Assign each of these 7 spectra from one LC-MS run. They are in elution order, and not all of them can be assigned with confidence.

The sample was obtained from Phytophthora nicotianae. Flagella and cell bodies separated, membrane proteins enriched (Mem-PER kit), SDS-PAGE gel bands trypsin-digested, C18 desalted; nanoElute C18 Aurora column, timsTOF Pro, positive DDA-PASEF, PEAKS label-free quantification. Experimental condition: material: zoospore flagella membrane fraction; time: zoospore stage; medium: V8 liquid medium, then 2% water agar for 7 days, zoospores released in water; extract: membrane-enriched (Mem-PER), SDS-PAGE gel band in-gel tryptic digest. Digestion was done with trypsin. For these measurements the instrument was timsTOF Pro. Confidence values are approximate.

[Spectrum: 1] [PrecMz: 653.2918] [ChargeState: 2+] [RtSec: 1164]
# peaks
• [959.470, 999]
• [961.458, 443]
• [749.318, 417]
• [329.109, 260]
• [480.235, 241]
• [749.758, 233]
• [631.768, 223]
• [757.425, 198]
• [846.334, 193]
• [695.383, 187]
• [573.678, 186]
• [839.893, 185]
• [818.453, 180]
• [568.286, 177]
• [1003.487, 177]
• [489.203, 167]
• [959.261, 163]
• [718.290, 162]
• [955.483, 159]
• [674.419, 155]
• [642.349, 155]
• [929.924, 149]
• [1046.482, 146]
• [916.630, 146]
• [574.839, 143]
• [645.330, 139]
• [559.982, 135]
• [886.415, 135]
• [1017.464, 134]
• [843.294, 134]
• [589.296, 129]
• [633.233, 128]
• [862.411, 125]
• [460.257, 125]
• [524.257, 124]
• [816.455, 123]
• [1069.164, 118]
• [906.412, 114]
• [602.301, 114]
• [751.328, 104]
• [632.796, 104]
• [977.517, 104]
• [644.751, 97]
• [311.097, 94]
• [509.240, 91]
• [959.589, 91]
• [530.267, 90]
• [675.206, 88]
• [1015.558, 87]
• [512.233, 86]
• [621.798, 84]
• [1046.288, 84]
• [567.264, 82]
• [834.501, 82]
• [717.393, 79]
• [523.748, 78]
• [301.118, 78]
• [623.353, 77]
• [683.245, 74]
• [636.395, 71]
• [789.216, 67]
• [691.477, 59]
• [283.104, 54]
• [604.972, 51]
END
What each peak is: {"460.257": "y4", "589.296": "y5", "749.318": "y6", "862.411": "y7", "959.470": "y8", "480.235": "y8^2+", "1046.482": "y9", "523.748": "y9^2+", "567.264": "y10^2+", "846.334": "b8", "329.109": "b4-H2O"}
Peptide candidates: {"DGSSPIC[Carbamidomethyl]EDIGR": 0.99}
Theoretical neutral mass: 1304.5667 Da | Error: +1.8 ppm

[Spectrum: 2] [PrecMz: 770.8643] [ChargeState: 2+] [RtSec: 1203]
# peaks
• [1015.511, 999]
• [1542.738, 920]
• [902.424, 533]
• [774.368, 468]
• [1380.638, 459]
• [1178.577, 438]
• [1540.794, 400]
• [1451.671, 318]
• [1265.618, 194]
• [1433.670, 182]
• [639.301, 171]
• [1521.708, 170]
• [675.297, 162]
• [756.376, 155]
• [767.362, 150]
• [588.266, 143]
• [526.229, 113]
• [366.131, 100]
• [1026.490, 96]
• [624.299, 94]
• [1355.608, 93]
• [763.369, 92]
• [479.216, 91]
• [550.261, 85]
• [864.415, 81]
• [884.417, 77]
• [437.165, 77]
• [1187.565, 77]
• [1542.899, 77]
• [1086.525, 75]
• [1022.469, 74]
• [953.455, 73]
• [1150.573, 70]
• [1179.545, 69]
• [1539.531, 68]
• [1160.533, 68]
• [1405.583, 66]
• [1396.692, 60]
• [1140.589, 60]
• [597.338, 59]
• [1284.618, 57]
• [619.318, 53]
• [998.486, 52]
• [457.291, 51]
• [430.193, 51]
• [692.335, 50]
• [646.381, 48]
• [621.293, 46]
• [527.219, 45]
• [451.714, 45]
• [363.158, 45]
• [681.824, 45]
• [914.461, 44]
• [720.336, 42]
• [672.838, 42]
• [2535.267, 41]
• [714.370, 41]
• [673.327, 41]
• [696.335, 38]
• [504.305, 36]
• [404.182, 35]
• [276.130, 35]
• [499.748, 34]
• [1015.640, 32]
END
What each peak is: {"363.158": "y4", "639.301": "y6", "767.362": "y7", "953.455": "y9", "430.193": "b4", "588.266": "b6", "675.297": "b7", "774.368": "b8", "902.424": "b9", "451.714": "b9^2+", "1015.511": "b10", "1178.577": "b11", "1265.618": "b12", "1380.638": "b13", "1451.671": "b14", "621.293": "y6-H2O", "884.417": "b9-H2O", "998.486": "b10-NH3", "499.748": "b10-NH3^2+", "624.299": "b12-H2O^2+", "681.824": "b13-H2O^2+", "1433.670": "b14-H2O", "1150.573": "a11", "366.131": "YSD internal", "479.216": "LYSD internal"}
Peptide candidates: {"KADDSASVQLYSDAA": 0.99}
Theoretical neutral mass: 1539.7053 Da | Error: +5.7 ppm | From protein: Uncharacterized protein (AM587_10004340, A0A0W8CW84) | Residues: 149-163

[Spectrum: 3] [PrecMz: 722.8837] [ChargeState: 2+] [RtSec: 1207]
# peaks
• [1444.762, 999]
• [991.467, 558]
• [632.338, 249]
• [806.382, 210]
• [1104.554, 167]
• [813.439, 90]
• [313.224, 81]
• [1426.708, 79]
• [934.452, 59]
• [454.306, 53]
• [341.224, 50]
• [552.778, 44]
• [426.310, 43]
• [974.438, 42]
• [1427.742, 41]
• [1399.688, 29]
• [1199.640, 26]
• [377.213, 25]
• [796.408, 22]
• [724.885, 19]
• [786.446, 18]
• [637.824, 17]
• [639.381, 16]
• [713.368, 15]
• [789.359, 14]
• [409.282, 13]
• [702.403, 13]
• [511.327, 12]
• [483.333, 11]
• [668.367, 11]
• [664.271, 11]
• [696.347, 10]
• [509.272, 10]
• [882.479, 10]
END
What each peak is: {"377.213": "y3", "632.338": "y6", "806.382": "y7", "934.452": "y8", "991.467": "y9", "1104.554": "y10", "552.778": "y10^2+", "637.824": "y12^2+", "341.224": "b4", "454.306": "b5", "511.327": "b6", "639.381": "b7", "813.439": "b8", "789.359": "y7-NH3", "974.438": "y9-NH3", "1199.640": "y11-H2O", "796.408": "b8-NH3", "313.224": "a4", "426.310": "a5", "483.333": "a6", "1444.762": "precursor"}
Peptide candidates: {"LGGLIGQC[Propionamide]PGTTTR": 0.90}
Theoretical neutral mass: 1443.7504 Da | Error: +1.7 ppm

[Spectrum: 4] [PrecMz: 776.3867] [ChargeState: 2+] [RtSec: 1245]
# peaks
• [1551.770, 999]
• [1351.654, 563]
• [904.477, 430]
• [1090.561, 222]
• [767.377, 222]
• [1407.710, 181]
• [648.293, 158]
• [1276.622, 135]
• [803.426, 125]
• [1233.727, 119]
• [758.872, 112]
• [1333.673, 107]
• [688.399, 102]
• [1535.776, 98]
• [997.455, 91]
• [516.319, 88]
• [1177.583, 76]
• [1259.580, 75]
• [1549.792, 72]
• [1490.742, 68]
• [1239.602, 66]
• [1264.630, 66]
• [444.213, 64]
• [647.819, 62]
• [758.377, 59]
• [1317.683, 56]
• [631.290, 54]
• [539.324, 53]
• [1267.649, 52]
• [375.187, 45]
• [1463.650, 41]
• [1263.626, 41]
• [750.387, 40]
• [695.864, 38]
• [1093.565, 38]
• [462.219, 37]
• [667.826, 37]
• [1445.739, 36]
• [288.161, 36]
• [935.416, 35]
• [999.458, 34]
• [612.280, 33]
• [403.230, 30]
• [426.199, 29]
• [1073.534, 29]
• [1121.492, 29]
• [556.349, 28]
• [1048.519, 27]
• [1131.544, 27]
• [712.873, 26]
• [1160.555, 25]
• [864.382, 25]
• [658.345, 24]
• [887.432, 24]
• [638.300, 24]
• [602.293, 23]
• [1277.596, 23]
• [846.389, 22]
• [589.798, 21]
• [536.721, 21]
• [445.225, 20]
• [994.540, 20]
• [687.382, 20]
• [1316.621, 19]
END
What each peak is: {"403.230": "y3", "516.319": "y4", "688.399": "y6", "803.426": "y7", "904.477": "y8", "1090.561": "y9", "1177.583": "y10", "1264.630": "y11", "1351.654": "y12", "288.161": "b3", "375.187": "b4", "462.219": "b5", "648.293": "b6", "864.382": "b8", "935.416": "b9", "1277.596": "b12", "887.432": "y8-NH3", "1073.534": "y9-NH3", "1160.555": "y10-NH3", "667.826": "y12-NH3^2+", "444.213": "b5-H2O", "1131.544": "b11-H2O", "1259.580": "b12-H2O", "767.377": "precursor-H2O^2+", "1551.770": "precursor"}
Peptide candidates: {"TVSSSWTDATLQQK": 0.99}
Theoretical neutral mass: 1550.7577 Da | Error: +0.8 ppm

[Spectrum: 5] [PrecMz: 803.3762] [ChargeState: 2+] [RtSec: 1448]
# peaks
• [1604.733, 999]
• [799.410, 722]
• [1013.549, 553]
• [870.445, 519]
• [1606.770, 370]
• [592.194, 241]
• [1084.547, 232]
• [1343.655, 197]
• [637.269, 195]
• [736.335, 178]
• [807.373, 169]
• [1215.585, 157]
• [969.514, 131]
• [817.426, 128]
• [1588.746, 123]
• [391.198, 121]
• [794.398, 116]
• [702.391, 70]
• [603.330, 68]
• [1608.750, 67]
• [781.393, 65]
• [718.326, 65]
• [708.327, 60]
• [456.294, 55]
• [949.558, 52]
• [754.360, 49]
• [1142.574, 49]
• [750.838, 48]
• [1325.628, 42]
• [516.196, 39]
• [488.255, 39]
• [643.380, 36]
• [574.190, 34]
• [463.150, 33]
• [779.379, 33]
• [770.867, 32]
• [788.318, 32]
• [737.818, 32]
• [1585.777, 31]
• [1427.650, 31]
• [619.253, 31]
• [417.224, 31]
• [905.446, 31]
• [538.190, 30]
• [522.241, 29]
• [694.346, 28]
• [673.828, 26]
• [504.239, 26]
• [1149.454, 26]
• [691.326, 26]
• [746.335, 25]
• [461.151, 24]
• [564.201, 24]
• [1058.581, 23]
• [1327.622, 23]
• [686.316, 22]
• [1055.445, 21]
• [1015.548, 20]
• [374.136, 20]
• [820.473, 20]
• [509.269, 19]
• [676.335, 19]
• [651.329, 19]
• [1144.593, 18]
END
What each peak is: {"456.294": "y4", "603.330": "y5", "817.426": "y7", "1013.549": "y9", "463.150": "b4", "592.194": "b5", "788.318": "b7", "1149.454": "b10", "799.410": "y7-H2O", "564.201": "a5", "770.867": "precursor-CH4SO^2+", "1604.733": "precursor", "461.151": "SDEE internal"}
Peptide candidates: {"MSDEEPVDVM[Oxidation]PAIR with an M+1 precursor": 0.85}
Theoretical neutral mass: 1603.7222 Da

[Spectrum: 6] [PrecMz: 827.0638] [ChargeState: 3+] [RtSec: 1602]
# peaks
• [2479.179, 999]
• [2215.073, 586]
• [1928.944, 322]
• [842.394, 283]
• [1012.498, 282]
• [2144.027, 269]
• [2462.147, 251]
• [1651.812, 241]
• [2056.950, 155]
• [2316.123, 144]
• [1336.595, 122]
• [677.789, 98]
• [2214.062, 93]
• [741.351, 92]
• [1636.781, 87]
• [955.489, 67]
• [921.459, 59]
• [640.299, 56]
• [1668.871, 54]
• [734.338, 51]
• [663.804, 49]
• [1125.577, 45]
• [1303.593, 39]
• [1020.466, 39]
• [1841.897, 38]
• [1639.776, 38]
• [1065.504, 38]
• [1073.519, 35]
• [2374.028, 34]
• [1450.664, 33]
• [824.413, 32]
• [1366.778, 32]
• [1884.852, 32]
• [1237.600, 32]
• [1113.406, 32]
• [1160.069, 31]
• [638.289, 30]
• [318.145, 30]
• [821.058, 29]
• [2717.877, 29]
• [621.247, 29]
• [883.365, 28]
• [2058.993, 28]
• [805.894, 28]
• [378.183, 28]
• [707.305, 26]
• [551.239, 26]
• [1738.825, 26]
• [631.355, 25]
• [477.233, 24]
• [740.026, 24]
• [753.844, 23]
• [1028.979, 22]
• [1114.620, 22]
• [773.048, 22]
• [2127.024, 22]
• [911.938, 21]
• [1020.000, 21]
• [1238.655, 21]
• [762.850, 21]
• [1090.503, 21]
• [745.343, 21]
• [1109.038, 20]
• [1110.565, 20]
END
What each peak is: {"477.233": "y5", "640.299": "y6", "741.351": "y7", "842.394": "y8", "955.489": "y9", "1012.498": "y10", "1125.577": "y11", "1238.655": "y12", "1366.778": "y13", "1841.897": "y17", "921.459": "y17^2+", "1928.944": "y18", "2056.950": "y19", "1028.979": "y19^2+", "2144.027": "y20", "2215.073": "y21", "2316.123": "y22", "551.239": "b5", "638.289": "b6", "883.365": "b8", "1113.406": "b10", "621.247": "b11^2+", "677.789": "b12^2+", "734.338": "b13^2+", "762.850": "b14^2+", "1738.825": "b16", "1020.000": "y19-H2O^2+", "1020.466": "y19-NH3^2+", "2127.024": "y20-NH3", "318.145": "b3-H2O", "1336.595": "b12-H2O", "1450.664": "b13-NH3", "753.844": "b14-H2O^2+", "911.938": "b17-NH3^2+", "821.058": "precursor-H2O^3+", "2479.179": "precursor"}
Peptide candidates: {"YTASQSC[Propionamide]ADDKLLGITTYSADGK": 0.75}

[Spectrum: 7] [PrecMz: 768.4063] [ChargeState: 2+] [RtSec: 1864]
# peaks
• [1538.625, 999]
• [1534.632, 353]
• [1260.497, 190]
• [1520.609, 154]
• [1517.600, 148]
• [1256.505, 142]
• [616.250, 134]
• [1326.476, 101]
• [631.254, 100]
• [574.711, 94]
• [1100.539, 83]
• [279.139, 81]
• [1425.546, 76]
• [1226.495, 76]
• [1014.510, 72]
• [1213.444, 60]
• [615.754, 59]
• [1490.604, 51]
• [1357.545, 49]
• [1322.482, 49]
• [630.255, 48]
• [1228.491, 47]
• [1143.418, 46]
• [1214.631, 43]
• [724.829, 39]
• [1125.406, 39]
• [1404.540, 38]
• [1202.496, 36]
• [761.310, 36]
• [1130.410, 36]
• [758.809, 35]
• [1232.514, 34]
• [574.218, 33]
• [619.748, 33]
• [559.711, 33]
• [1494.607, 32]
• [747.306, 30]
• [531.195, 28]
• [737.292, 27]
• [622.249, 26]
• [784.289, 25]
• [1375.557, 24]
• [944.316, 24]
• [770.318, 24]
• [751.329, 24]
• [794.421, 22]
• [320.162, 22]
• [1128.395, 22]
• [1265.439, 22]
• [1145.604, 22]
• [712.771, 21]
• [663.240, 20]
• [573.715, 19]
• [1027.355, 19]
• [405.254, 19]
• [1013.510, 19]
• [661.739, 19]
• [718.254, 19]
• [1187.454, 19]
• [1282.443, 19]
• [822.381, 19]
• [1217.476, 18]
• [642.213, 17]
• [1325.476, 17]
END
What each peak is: {"1013.510": "y8", "1100.539": "y9", "320.162": "b3", "1014.510": "y8 iso1"}
Peptide candidates: {"YGVISGYENYIVR with an M+3 precursor": 0.40}